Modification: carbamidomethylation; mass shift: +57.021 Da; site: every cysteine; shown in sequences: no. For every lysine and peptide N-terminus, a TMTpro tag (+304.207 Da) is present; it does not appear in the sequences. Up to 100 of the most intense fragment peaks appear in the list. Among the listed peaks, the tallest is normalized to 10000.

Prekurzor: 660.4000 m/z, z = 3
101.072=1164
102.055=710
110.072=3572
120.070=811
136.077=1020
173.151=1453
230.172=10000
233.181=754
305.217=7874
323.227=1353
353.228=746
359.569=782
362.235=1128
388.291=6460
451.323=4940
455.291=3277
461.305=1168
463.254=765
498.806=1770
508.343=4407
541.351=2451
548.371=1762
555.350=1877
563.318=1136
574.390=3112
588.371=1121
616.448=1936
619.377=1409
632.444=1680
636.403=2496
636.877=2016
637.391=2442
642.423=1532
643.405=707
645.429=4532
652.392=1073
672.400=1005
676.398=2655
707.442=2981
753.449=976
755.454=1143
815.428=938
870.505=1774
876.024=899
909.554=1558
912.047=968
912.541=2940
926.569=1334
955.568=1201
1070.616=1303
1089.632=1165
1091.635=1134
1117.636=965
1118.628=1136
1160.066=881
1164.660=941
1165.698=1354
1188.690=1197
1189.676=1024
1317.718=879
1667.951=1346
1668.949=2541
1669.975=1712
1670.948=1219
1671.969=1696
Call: GKDSLYAQGK (very high)
Mods: only the fixed ones
Chemical formula: C70[13C]21H150N16[15N]6O25
Theoretical neutral mass: 1978.1669 Da
Matched intensity: 33%
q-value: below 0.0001
Marked peaks: 101.072 is imm(Q), 136.077 is imm(Y), 305.217 is whole tag, 362.235 is b1, 451.323 is y1, 455.291 is b3++, 498.806 is b4++, 508.343 is y2, 555.350 is b5++, 619.377 is y3-NH3, 636.403 is y3, 636.877 is b6++, 672.400 is b7++, 707.442 is y4, 870.505 is y5, 909.554 is b3, 1070.616 is y7

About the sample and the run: The sample comes from Mus musculus. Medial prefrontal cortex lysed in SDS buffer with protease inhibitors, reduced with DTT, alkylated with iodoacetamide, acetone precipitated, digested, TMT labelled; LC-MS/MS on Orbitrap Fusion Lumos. The sample: material: medial prefrontal cortex. The protein sample was treated with trypsin for digestion. Instrument = Orbitrap Fusion Lumos.